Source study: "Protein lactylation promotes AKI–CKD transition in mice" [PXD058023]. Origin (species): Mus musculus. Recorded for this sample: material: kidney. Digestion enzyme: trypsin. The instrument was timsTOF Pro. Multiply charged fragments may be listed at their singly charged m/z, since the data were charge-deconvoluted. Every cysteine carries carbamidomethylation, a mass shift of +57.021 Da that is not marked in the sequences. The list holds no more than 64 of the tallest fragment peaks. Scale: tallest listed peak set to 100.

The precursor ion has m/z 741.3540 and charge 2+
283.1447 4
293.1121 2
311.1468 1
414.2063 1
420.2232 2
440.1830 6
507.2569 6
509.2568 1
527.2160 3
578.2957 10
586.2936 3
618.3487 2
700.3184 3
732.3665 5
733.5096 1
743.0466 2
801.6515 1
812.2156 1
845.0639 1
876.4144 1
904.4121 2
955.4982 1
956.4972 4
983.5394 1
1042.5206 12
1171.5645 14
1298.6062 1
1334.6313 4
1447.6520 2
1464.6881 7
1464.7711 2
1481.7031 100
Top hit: FYESK[+86.0368]YASCLK - 90%
Chemical formula: C68H100N14O21S
Intensity explained: 82%
Bonds covered: 7 of 10
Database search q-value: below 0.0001
Species: Mus musculus
Stretches of unproven order: K5-Y6, C9-K11
Ions assigned: 283.1447 is a2, 420.2232 is y3, 440.1830 is b3, 507.2569 is y4, 527.2160 is b4, 578.2957 is y5, 586.2936 is y9++, 876.4144 is a6, 904.4121 is b6, 955.4982 is y7, 1042.5206 is y8, 1171.5645 is y9, 1334.6313 is y10, 1481.7031 is precursor